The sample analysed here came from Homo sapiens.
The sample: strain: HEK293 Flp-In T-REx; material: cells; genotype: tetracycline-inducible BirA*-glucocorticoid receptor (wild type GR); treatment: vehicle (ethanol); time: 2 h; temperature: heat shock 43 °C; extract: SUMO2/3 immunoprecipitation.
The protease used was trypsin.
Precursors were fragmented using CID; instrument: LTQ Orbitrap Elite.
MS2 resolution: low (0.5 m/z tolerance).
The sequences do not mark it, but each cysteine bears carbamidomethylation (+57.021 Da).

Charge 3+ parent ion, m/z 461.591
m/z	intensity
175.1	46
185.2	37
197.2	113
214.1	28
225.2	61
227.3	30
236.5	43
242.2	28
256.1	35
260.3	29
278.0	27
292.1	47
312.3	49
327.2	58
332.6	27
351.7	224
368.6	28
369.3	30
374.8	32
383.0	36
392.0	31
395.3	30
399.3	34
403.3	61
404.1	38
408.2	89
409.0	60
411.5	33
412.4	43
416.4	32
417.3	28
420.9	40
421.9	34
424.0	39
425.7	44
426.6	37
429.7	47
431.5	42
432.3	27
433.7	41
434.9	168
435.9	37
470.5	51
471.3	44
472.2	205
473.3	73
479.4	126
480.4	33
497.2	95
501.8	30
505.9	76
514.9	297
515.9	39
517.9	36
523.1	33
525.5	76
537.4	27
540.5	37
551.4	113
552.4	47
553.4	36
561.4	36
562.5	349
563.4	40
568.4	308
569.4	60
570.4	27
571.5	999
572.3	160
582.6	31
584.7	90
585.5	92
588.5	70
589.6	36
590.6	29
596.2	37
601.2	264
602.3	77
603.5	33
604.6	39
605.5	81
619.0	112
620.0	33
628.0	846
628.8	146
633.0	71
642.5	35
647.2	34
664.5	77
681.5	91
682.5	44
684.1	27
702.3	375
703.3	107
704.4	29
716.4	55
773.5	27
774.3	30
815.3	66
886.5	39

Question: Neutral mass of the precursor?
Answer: Subtract 1.00728 from the m/z and multiply the result by 3: 1381.751 Da.

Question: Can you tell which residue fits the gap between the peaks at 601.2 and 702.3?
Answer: The separation is 101.1, consistent with threonine (T) at residue mass 101.0.

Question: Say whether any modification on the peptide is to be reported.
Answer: No reportable modification.

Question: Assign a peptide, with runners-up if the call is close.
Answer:
  KILAAALTECHR (very high)

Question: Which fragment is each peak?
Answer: 571.5 -> y10++; 628.0 -> y11++; 702.3 -> y5; 562.5 -> y10-H2O++; 568.4 -> b6; 514.9 -> y9++; 601.2 -> y4; 351.7 -> y5++; 472.2 -> y3; 434.9 -> y7-H2O++; 479.4 -> y8++; 551.4 -> b6-NH3; 619.0 -> y11-H2O++; 703.3 -> y5 isotope; 497.2 -> b5; 681.5 -> b7; 408.2 -> y6++; 602.3 -> y4 isotope; 473.3 -> y3 isotope; 815.3 -> y6; 569.4 -> b6 isotope; 552.4 -> b6-NH3 isotope; 175.1 -> y1; 682.5 -> b7 isotope; 242.2 -> b2

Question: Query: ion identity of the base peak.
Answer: The signal at m/z 571.5 is annotated y10++: the last 10 residues (LAAALTECHR), charge 2+.